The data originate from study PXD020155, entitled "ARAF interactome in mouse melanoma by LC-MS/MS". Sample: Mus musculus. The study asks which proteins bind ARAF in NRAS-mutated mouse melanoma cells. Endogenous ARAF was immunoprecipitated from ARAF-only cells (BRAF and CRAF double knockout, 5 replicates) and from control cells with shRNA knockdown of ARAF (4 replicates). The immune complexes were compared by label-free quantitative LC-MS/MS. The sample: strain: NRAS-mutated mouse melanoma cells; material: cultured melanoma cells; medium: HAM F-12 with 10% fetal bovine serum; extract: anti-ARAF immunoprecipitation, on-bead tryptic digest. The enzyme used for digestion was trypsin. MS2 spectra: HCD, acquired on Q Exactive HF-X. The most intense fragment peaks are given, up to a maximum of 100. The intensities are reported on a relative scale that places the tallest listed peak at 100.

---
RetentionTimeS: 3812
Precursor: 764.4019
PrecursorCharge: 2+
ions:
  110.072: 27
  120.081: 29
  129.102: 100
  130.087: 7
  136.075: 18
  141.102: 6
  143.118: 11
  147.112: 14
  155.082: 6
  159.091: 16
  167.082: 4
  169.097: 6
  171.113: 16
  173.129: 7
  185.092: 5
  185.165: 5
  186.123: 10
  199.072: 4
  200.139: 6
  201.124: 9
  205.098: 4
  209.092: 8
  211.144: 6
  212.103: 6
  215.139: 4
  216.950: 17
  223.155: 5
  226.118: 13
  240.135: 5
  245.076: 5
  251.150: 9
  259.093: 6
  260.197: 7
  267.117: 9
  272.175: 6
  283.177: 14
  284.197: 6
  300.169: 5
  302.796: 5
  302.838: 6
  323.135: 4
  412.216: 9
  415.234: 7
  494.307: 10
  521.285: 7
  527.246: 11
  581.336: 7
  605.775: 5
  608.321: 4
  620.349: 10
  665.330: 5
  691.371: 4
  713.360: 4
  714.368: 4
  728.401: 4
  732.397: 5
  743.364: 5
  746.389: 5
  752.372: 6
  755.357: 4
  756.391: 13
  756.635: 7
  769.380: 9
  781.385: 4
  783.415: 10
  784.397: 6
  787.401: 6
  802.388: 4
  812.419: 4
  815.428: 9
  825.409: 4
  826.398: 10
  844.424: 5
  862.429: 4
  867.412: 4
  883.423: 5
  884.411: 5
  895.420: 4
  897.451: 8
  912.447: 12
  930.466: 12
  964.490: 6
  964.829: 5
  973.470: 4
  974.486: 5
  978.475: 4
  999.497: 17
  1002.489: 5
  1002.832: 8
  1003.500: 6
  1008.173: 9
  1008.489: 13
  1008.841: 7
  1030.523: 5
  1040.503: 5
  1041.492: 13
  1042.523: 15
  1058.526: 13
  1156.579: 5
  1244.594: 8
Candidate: AVLWQDSFSPHLK (firm)
Mass error: +0.7 ppm | Bonds covered: 10 of 12 | Precursor neutral mass: 1526.789 Da | Order not shown by the fragments: A1-V2, P10-H11
Annotation: 110.072 [H immonium], 120.081 [F immonium], 129.102 [y1-H2O], 130.087 [y1-NH3], 143.118 [a2], 147.112 [y1], 159.091 [W immonium], 171.113 [b2], 260.197 [y2], 284.197 [b3], 494.307 [y4], 581.336 [y5], 713.360 [b6], 728.401 [y6], 815.428 [y7], 912.447 [y8-H2O], 930.466 [y8], 1040.503 [y9-H2O], 1041.492 [y9-NH3], 1058.526 [y9], 1244.594 [y10]